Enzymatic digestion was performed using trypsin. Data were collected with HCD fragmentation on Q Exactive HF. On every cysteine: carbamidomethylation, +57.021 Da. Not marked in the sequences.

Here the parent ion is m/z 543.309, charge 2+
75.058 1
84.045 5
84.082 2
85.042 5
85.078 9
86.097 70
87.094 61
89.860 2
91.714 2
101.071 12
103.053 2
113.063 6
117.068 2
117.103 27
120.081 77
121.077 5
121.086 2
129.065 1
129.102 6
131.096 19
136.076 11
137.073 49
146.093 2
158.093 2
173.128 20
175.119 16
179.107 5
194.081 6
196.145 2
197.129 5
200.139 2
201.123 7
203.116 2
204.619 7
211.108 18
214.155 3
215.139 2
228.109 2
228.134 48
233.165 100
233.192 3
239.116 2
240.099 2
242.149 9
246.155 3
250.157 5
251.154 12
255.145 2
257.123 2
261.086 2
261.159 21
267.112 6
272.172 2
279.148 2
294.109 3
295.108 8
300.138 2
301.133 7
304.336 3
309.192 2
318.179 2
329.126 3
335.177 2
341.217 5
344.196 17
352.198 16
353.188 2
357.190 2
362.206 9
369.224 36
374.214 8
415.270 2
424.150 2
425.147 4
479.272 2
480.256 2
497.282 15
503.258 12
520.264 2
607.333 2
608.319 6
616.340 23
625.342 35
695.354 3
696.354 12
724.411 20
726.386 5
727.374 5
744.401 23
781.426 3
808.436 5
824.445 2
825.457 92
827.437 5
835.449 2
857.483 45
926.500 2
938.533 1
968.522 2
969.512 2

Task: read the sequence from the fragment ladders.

Since the precursor at m/z 543.309 has charge 2+, its neutral mass is 1084.603 Da.

y series | from C-terminus | start H2O + H+ (19.018):
y1 175.119: +156.101 = R
y2 272.172: +97.053 = P
y3 369.224: +97.052 = P
y4 497.282: +128.058 = Q
y5 625.342: +128.060 = Q
y6 724.411: +99.069 = V
y7 825.457: +101.046 = T
y8 938.533: +113.076 = L/I
MH+ - last y ion: 147.08 = F

For the b series, read from the N-terminus and start from a proton (1.007):
b2 261.159: +260.152 = a gap that could be F + L/I
b3 362.206: +101.047 = T

Assigned peptide FITVQQPPR, theoretical mass 1084.603 Da. Caveat: nothing in these steps tells L from I.

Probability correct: 99%
Marked peaks: a2 = 233.17, y7 = 825.46, imm(F) = 120.08, imm(L/I) = 86.10, int VQ = 228.13, y3 = 369.22, y5 = 625.34, b2 = 261.16, y6 = 724.41, int TV-CO = 173.13, b3-H2O = 344.20, y1 = 175.12, y3-NH3 = 352.20, y4 = 497.28, imm(Q) = 101.07, b3 = 362.21, int TV = 201.12, y5-NH3 = 608.32, imm(Q-NH3) = 84.05, int IT-H2O = 197.13, y7-NH3 = 808.44, y4-H2O = 479.27, int IT = 215.14, y2 = 272.17, int VQ-CO = 200.14, imm(F) M+1 = 121.09, y1-NH3 = 158.09, y4-NH3 = 480.26, y2-NH3 = 255.15, int QQ = 257.12, y8 = 938.53